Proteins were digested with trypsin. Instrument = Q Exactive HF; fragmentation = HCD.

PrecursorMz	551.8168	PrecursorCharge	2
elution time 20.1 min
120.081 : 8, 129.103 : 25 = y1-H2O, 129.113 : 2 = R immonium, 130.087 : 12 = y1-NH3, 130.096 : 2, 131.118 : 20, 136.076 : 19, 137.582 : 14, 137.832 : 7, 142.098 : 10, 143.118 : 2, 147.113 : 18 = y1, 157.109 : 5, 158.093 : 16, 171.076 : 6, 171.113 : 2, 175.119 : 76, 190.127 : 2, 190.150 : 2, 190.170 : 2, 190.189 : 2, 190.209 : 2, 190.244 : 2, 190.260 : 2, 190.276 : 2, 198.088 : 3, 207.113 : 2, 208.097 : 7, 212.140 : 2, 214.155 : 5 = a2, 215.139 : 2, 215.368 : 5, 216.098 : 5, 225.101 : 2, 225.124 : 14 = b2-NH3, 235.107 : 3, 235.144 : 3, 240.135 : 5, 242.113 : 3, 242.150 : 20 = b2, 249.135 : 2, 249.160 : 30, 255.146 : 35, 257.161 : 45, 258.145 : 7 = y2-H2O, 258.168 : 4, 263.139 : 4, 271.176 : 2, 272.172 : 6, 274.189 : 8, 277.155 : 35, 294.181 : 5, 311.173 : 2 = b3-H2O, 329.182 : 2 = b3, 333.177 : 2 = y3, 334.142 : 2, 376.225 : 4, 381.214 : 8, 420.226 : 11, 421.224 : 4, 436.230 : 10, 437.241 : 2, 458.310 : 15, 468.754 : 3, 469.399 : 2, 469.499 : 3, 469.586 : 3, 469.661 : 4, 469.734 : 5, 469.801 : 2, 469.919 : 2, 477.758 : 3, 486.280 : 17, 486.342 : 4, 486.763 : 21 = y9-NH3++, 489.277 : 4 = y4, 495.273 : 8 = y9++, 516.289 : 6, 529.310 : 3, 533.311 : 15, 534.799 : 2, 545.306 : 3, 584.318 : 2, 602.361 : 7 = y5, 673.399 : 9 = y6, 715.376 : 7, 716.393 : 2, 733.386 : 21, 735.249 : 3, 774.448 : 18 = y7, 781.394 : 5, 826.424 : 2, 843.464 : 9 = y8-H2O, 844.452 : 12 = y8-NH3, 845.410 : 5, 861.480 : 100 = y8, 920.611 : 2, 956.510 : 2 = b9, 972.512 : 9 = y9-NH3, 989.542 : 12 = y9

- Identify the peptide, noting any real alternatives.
  IQSTALRGEK
Certainty: 99%

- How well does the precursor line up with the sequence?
  That is an error of +4.4 ppm, since the calculated m/z is 551.8144.

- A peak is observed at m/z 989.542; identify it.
  The ion observed at m/z 989.542 is y9. It represents the last 9 residues (QSTALRGEK), charge 1+.

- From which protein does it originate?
  Acetyl-CoA carboxylase 1 (ACACA, Q13085), residues 839 to 848.

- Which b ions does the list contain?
  b2, b3 and b9.